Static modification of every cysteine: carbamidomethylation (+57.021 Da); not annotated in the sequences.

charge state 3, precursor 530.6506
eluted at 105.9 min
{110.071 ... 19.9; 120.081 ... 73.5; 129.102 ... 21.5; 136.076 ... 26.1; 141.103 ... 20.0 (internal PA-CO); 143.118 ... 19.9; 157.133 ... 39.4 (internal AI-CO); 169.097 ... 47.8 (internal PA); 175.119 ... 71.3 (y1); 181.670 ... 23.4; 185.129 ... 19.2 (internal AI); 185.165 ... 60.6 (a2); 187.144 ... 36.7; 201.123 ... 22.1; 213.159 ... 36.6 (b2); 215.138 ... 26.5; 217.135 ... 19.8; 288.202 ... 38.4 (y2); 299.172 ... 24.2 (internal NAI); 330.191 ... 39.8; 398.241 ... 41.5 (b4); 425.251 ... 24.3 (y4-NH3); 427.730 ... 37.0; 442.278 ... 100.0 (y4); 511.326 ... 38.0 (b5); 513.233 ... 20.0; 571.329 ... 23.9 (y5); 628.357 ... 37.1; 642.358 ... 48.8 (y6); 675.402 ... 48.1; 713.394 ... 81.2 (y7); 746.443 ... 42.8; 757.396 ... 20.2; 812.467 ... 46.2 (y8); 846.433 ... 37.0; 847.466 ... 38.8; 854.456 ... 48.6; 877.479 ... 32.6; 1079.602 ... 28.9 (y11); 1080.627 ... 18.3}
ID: IVNAIPAVVAAEPGIR
Assignment confidence: very strong
Also possible: nothing close
Modifications: none | Molecular formula: C72H124N20O20 | Matched intensity: 53% | Bond coverage: 10 of 15 | Organism: Mycobacterium tuberculosis | Order not fixed by the main ion series: I1-V2, N3-A4, P6-V8, P13-G14

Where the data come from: The sample was prepared from Mycobacterium tuberculosis H37Rv. Enzyme: trypsin. Data were collected on Orbitrap Eclipse.